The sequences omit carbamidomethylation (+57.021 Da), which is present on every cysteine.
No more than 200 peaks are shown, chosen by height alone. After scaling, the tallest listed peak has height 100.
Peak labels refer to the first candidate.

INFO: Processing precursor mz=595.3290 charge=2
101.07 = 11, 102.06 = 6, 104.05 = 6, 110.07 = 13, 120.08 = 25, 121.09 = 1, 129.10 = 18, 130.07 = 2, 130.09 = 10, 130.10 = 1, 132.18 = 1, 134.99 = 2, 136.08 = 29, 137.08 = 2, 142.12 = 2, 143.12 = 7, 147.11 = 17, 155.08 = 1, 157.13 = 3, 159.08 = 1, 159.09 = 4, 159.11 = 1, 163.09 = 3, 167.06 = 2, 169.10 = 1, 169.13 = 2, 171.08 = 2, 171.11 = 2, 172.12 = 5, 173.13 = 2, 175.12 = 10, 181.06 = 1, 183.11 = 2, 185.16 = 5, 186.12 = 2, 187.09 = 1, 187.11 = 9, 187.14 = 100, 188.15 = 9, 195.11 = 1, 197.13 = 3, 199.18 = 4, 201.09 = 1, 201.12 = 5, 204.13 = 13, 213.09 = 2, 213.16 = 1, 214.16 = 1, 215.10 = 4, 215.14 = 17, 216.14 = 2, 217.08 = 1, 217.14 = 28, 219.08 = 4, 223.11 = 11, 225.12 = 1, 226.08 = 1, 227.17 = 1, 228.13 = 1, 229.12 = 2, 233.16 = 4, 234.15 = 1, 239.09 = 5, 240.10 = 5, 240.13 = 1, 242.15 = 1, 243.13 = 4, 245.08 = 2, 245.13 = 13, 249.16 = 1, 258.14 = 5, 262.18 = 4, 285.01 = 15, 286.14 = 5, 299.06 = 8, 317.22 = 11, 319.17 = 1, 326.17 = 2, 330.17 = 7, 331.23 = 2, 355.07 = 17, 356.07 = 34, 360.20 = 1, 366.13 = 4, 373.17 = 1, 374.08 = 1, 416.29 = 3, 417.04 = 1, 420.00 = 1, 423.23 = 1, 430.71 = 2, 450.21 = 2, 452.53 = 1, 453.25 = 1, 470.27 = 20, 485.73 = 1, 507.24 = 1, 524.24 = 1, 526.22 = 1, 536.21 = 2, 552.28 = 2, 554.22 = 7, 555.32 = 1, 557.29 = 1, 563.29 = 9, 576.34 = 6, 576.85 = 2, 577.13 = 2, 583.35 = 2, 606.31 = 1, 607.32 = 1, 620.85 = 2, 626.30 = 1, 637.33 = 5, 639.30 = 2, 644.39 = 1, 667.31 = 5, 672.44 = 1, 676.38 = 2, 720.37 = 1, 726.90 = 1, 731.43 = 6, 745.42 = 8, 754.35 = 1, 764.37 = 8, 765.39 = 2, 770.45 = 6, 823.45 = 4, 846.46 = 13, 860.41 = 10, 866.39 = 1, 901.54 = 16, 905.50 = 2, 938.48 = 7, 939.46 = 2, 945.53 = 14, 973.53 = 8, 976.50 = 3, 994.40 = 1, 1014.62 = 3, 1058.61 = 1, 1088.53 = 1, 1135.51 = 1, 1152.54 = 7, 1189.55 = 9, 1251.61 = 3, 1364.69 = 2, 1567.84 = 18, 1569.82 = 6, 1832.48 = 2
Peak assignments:
147.11 y1 +K
331.23 y3 +LA
731.43 y7
846.46 y8 +D
945.53 y9 +V
1058.61 y10 +L
245.13 b2 +ML
129.10 y1-H2O
130.09 y1-NH3
201.12 y2-NH3
217.14 a2
102.06 Imm-E
104.05 Imm-M
Proposed peptide: MLVDSALELAK [0.90]
Modifications: none
Chemical formula: C52H92N12O17S
Calculated monoisotopic mass: 1188.6424 Da
Species: Trypanosoma brucei
Precursor neutral mass: 1188.643 Da
Residues the ladder does not order: S5-E8, L9-A10

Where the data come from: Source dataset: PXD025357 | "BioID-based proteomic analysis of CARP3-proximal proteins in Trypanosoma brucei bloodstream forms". Origin (species): Trypanosoma brucei. Sample conditions: material: cells; time: bloodstream form. The digesting enzyme was trypsin. Which instrument? Q Exactive. Fragment m/z values are singly charged equivalents where a charge could be assigned, and as recorded otherwise.